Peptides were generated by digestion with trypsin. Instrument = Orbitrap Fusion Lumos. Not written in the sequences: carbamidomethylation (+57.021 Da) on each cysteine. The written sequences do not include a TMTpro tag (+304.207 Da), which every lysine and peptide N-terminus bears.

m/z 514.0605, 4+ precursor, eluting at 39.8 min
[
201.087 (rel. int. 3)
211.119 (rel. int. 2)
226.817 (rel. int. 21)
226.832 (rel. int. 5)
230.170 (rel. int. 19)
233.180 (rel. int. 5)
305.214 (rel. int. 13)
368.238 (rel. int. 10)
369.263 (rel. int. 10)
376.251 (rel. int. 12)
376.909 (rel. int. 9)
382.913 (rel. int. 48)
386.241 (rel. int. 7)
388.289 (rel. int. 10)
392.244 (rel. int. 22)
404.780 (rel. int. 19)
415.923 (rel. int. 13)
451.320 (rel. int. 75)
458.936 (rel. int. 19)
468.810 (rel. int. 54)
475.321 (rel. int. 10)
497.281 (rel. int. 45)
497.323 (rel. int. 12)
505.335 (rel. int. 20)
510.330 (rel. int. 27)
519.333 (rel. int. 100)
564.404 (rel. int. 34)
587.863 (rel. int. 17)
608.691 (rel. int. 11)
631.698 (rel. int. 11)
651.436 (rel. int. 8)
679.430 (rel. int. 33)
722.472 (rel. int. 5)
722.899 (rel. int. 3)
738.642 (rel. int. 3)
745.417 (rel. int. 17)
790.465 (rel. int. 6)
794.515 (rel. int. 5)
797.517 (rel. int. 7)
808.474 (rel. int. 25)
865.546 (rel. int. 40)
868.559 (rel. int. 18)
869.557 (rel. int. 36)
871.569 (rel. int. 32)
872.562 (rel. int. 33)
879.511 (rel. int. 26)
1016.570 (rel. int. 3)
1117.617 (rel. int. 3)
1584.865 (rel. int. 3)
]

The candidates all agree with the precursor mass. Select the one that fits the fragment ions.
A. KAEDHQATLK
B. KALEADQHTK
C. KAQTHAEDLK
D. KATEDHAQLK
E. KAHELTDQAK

(C)

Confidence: 99%
Annotated peaks: 201.09 [internal-AE], 305.21 [tag ion], 369.26 [b1^2+], 392.24 [b5^3+], 404.78 [b2^2+], 415.92 [b6^3+], 451.32 [y1], 458.94 [b7^3+], 468.81 [b3^2+], 497.28 [b8^3+], 510.33 [b4-18^2+], 519.33 [b4^2+], 564.40 [y2], 587.86 [b5^2+], 679.43 [y3], 745.42 [b8^2+], 790.47 [y4-18], 808.47 [y4], 879.51 [y5], 1016.57 [y6], 1117.62 [y7]